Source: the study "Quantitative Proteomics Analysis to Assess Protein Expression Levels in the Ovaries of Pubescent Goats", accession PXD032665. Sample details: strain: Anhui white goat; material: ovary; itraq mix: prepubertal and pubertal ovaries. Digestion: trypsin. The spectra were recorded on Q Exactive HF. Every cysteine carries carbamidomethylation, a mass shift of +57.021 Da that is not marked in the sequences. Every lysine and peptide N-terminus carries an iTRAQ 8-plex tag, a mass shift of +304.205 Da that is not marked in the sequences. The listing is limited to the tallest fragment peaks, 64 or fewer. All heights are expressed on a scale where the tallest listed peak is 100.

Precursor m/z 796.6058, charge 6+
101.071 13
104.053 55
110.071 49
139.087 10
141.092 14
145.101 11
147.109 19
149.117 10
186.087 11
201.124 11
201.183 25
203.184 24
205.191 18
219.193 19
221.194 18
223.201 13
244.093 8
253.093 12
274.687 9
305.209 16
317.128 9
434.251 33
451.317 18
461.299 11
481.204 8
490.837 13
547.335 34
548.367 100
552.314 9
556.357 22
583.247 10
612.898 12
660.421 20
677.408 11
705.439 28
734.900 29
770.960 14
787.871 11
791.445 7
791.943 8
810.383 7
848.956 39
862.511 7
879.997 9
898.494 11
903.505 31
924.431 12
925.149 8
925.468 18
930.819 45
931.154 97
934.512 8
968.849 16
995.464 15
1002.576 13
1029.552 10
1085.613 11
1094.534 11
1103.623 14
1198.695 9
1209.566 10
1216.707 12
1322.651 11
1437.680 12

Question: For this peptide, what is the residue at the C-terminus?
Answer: The residue is lysine (K).

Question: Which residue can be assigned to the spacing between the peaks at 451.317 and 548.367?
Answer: A gap of 97.050 fits proline (P), residue mass 97.053.

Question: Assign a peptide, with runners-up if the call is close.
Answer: EIIQDVTLHDLDVANARPQGGQDILSMMGQLMKPK (high, 99%)

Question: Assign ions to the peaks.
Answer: 451.317 is y1 | 548.367 is y2 | 274.687 is y2^2+ | 490.837 is y3^2+ | 556.357 is y4^2+ | 612.898 is y5^2+ | 705.439 is y7^2+ | 770.960 is y8^2+ | 879.997 is y10^2+ | 434.251 is b1 | 547.335 is b2 | 660.421 is b3 | 903.505 is b5 | 1002.576 is b6 | 1103.623 is b7 | 1216.707 is b8 | 734.900 is b10^2+ | 791.445 is b11^2+ | 848.956 is b12^2+ | 898.494 is b13^2+ | 930.819 is b23^3+ | 1085.613 is b7-H2O | 1198.695 is b8-H2O | 186.087 is int. AN | 201.124 is int. VT | 244.093 is int. QD | 253.093 is int. HD | 317.128 is int. MGQ | 481.204 is int. HDLD | 583.247 is int. PQGGQD | 101.071 is imm(Q) | 104.053 is imm(M) | 110.071 is imm(H) | 791.943 is b11^2+ isotope | 931.154 is b23^3+ isotope

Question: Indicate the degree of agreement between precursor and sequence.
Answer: Calc. m/z 796.6031, error +3.4 ppm.

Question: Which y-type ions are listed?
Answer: y1, y2, y3, y4, y5, y7, y8 and y10.

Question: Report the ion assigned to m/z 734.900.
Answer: m/z 734.900 represents b10^2+, namely the first 10 residues (EIIQDVTLHD), charge 2+.